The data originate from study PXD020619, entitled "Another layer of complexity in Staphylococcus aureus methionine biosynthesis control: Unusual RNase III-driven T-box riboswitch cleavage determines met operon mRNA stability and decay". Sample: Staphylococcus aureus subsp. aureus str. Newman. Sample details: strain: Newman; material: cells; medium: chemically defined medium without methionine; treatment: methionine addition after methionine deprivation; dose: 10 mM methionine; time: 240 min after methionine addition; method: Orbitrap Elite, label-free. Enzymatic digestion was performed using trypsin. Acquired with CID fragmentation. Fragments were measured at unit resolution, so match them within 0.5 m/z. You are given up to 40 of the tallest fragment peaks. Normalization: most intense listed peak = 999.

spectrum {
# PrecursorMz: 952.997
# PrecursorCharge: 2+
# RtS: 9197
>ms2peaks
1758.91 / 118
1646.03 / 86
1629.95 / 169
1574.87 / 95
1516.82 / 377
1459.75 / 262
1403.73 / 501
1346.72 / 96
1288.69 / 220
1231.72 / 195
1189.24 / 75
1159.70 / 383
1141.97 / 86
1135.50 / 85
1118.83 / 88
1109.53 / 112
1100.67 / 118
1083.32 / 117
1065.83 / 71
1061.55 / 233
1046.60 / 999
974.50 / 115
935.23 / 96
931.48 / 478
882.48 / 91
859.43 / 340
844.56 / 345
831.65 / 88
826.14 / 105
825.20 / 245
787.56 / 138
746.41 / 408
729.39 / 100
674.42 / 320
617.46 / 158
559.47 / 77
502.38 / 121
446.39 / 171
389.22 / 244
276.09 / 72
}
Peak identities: 446.39 = y4 | 559.47 = y5 +I | 674.42 = y6 +D | 787.56 = y7 +L | 844.56 = y8 +G | 931.48 = y9 +S | 1046.60 = y10 +D | 1159.70 = y11 +I | 1288.69 = y12 +E | 1403.73 = y13 +D | 1516.82 = y14 +L | 1629.95 = y15 +I | 276.09 = b2 +(cam)-FA | 389.22 = b3 +I | 502.38 = b4 +L | 617.46 = b5 +D | 746.41 = b6 +E | 859.43 = b7 +I | 974.50 = b8 +D | 1061.55 = b9 +S | 1231.72 = b11 +GL | 1346.72 = b12 +D | 1459.75 = b13 +I | 1574.87 = b14 +D | 1646.03 = b15 +A | 1758.91 = b16 +L | 729.39 = b6-NH3 | 1100.67 = b10-H2O | 831.65 = a7
Proposed sequence: (cam)-FAILDEIDSGLDIDALK
Certainty: 0.75
Alternative assignments: none found
Neutral mass: 1903.979 Da